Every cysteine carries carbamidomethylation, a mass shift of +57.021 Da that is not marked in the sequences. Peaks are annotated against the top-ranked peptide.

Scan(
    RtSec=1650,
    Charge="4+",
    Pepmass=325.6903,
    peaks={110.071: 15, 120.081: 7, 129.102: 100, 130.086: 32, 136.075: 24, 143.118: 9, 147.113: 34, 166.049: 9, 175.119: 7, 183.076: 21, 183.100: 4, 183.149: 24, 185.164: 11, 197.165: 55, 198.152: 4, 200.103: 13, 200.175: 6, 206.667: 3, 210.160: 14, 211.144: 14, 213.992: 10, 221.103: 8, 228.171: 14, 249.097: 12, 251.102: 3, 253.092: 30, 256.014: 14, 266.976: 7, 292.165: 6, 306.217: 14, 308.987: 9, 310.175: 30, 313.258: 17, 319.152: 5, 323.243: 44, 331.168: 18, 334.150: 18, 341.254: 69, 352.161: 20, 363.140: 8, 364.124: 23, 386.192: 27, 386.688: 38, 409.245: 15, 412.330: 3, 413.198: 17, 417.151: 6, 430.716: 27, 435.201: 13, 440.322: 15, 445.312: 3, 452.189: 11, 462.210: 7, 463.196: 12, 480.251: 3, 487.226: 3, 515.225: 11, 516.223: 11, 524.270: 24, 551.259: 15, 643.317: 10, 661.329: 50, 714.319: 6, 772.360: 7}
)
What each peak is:
| m/z | ion |
|---|---|
| 147.113 | y1 |
| 310.175 | y2 |
| 409.245 | y3 |
| 524.270 | y4 |
| 661.329 | y5 |
| 331.168 | y5++ |
| 430.716 | y7++ |
| 480.251 | y8++ |
| 228.171 | b2 |
| 341.254 | b3 |
| 440.322 | b4 |
| 129.102 | y1-H2O |
| 130.086 | y1-NH3 |
| 292.165 | y2-H2O |
| 643.317 | y5-H2O |
| 772.360 | y6-NH3 |
| 386.192 | y6-H2O++ |
| 386.688 | y6-NH3++ |
| 210.160 | b2-H2O |
| 211.144 | b2-NH3 |
| 323.243 | b3-H2O |
| 200.175 | a2 |
| 313.258 | a3 |
| 412.330 | a4 |
| 200.103 | int AQ |
| 253.092 | int HD |
| 352.161 | int HDV |
| 452.189 | int AQHD |
| 515.225 | int HDVY |
| 110.071 | immonium H |
| 136.075 | immonium Y |
Hits:
1. KVLVAQHDVYK (0.99)
Mods: none
Molecular formula: C60H98N16O16
Intensity explained: 66%
Bond coverage: 8 of 10
Source protein: Electron transfer flavoprotein subunit alpha, mitochondrial (ETFA, P13804)
Organism: Homo sapiens
Neutral mass: 1298.732 Da

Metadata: This sample is of Homo sapiens origin. Fragmentation was done with HCD.